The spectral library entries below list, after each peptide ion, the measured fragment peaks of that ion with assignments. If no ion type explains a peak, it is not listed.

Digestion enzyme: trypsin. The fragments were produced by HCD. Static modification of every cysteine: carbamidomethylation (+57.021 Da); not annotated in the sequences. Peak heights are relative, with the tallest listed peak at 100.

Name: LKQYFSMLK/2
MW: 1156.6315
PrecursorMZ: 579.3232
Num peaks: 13
129.102 100 y1-H2O
130.087 11 y1-NH3
136.076 13 imm Y
147.113 16 y1
242.186 16 b2
260.196 6 y2
391.241 3 y3
478.268 7 y4
625.336 7 y5
788.401 12 y6
898.460 6 b7
899.439 10 y7-NH3
916.460 14 y7
Certainty: 0.99

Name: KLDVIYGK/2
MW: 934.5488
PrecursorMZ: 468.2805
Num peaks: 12
101.108 11 a1
129.102 100 y1-H2O
130.086 11 y1-NH3
136.075 32 imm Y
147.113 21 y1
186.125 7 y2-H2O
204.134 22 y2
328.186 17 int(LDV)
367.198 22 y3
459.768 9 p-NH3++
694.376 19 y6
807.459 19 y7
Certainty: 0.99

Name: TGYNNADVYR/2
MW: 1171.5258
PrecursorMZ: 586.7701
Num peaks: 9
136.075 100 imm Y
159.077 9 b2
175.119 26 y1
338.184 9 y2
437.248 21 y3
552.281 19 y4
623.312 20 y5
737.359 17 y6
851.397 28 y7
Certainty: 0.99

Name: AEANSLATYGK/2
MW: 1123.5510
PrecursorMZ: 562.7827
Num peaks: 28
129.102 54 y1-H2O
130.086 11 y1-NH3
136.075 17 imm Y
147.112 16 y1
173.092 100 a2
173.127 3 int(SL-CO)
183.077 4 b2-H2O
186.087 10 int(AN)
186.123 4 y2-H2O
201.087 93 b2
201.124 6 int(SL)
204.134 24 y2
254.116 3 b3-H2O
255.110 4 int(ANS-H2O)
272.124 7 b3
273.121 5 int(ANS)
315.167 5 int(NSL)
367.197 28 y3
418.218 3 y8-H2O++
450.231 3 y4-H2O
468.244 27 y4
539.283 39 y5
652.368 17 y6
739.396 29 y7
836.414 5 y8-NH3
853.438 22 y8
907.452 10 y9-NH3
924.477 40 y9
Certainty: 0.99

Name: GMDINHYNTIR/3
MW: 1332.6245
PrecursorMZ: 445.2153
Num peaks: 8
161.074 82 a2
402.211 67 y6++
450.721 17 y7-NH3++
459.233 50 y7++
503.294 54 y4
573.293 50 y9++
666.356 100 y5
803.413 39 y6
Certainty: 0.99